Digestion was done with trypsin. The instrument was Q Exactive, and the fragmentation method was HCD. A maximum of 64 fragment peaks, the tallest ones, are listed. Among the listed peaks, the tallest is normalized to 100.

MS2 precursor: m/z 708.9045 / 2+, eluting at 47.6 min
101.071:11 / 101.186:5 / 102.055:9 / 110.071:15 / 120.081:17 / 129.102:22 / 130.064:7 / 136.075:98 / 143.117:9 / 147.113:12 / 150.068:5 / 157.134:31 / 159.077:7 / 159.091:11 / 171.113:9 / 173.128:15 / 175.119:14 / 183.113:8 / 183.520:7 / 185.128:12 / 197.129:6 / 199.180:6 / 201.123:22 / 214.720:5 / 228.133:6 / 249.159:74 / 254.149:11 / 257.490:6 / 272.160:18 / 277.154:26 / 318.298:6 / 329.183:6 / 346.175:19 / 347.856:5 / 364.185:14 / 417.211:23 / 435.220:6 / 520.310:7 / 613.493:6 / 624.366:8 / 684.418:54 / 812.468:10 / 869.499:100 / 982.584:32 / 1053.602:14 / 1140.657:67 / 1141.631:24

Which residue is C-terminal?
Arginine (R).

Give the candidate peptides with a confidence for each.
YLSAIGQPIWIR 0.99

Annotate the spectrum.
101.071 (imm(Q)) | 136.075 (imm(Y)) | 143.117 (internal IG-CO) | 157.134 (internal AI-CO) | 159.077 (internal SA) | 159.091 (imm(W)) | 171.113 (internal IG) | 173.128 (internal LS-CO) | 175.119 (y1) | 183.113 (internal LS-H2O) | 185.128 (internal AI) | 201.123 (internal LS) | 249.159 (a2) | 254.149 (internal LSA-H2O) | 272.160 (internal LSA) | 277.154 (b2) | 329.183 (internal SAIG) | 346.175 (b3-H2O) | 364.185 (b3) | 417.211 (b4-H2O) | 435.220 (b4) | 684.418 (y5) | 812.468 (y6) | 869.499 (y7) | 982.584 (y8) | 1053.602 (y9) | 1140.657 (y10)

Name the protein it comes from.
Pyruvate formate-lyase-activating enzyme (pflA, E6MHQ7, Pseudoramibacter alactolyticus), residues 159 to 170.

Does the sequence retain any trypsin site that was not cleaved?
No.